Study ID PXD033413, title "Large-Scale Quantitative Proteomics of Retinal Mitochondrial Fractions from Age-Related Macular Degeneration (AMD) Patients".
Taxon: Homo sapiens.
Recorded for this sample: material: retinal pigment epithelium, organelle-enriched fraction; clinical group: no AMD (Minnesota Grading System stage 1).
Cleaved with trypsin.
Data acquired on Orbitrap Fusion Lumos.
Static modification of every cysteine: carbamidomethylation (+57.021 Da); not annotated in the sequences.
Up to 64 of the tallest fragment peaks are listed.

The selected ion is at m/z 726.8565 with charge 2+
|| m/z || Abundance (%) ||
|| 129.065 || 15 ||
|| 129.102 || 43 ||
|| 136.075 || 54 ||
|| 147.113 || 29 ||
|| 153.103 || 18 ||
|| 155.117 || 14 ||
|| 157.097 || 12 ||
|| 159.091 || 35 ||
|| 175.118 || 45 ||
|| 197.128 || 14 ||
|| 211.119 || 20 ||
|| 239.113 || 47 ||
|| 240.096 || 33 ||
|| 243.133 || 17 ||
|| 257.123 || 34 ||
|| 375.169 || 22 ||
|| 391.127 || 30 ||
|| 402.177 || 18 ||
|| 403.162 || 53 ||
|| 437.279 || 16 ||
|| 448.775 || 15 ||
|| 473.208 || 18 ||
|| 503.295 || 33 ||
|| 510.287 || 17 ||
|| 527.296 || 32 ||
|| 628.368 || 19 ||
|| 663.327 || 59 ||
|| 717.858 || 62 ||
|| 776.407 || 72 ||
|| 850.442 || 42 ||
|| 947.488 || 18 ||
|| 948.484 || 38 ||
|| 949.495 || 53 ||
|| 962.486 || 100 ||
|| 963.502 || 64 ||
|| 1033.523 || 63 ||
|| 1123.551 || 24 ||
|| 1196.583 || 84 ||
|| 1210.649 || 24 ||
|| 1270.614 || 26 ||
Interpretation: QQYAWLCSQLR
Estimated confidence: near certain
Modifications: only the fixed ones; Molecular formula: C64H97N19O18S; Precursor mass error: +0.3 ppm; Share of listed intensity explained: 57%; Bonds covered: 7 of 10; Protein match: eEF1A lysine and N-terminal methyltransferase (METTL13, Q8N6R0); Residues: 250-260; Neutral mass: 1451.698 Da
Fragment assignments: 962.486 (y7); 1196.583 (y9); 776.407 (y6); 1033.523 (y8); 717.858 (prec-H2O^2+); 663.327 (y5); 136.075 (imm. Y); 403.162 (b3-NH3); 239.113 (b2-H2O); 175.118 (y1); 159.091 (imm. W); 257.123 (b2); 240.096 (b2-NH3); 503.295 (y4); 473.208 (b4-H2O); 402.177 (b3-H2O)